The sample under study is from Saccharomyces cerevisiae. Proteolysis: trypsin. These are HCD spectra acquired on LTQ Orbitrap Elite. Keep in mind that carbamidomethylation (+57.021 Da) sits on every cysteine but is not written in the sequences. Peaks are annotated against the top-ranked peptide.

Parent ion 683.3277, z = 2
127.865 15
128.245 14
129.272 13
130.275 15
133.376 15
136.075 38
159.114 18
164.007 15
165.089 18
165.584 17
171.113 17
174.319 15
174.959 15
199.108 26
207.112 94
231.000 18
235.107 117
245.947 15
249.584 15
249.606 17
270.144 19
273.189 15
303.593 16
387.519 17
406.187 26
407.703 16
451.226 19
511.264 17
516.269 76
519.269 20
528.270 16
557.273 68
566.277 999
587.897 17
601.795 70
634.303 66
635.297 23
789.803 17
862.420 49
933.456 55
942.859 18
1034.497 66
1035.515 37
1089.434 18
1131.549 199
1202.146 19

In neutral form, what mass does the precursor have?
1364.641 Da = 2 × (m/z − 1.00728).

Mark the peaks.
136.075,Imm-Y
171.113,internal PT-CO
199.108,internal PT
207.112,a2
235.107,b2
270.144,internal APT
406.187,y3
519.269,y4
528.270,internal AK(+100.02)DL
557.273,y9-H2O^2+
566.277,y9^2+
601.795,y10^2+
634.303,y5
862.420,y6
933.456,y7
1034.497,y8
1131.549,y9

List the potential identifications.
YAPTAK(+100.02)DLACR
Confidence: confident, 99%

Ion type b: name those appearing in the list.
b2.